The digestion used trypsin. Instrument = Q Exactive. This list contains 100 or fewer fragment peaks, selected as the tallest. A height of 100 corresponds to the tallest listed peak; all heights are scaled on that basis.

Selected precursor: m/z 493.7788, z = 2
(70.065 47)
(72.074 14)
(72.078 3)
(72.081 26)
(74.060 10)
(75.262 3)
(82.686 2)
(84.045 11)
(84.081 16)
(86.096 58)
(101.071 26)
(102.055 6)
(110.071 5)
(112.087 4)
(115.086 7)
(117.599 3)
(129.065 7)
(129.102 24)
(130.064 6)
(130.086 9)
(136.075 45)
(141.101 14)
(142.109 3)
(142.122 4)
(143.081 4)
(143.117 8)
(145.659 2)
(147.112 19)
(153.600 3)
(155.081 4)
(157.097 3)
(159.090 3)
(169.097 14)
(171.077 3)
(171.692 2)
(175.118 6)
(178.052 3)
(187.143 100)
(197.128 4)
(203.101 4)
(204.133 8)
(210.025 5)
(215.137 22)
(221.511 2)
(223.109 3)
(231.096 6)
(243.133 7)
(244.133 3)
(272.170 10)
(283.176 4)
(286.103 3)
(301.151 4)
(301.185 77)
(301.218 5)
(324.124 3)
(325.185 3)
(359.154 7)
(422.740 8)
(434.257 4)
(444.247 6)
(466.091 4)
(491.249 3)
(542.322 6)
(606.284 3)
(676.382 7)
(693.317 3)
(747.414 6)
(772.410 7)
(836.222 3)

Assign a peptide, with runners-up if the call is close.
TITEAGIPGK [0.95]

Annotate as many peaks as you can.
147.11: y1, 204.13: y2, 301.19: y3, 542.32: y6, 772.41: y8, 215.14: b2, 129.10: y1-H2O, 130.09: y1-NH3, 283.18: y3-H2O, 197.13: b2-H2O, 74.06: a1, 187.14: a2, 101.07: int. AG-CO, 129.07: int. AG, 155.08: int. PG, 203.10: int. TE-CO, 231.10: int. TE, 325.19: int. GIPG, 359.15: int. TEAG, 70.07: immonium P, 84.05: immonium E-H2O, 84.08: immonium K-NH3, 86.10: immonium L/I, 102.06: immonium E

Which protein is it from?
Bifunctional NAD(P)H-hydrate repair enzyme (nnr, A0A0K2GIS6), residues 17 to 26.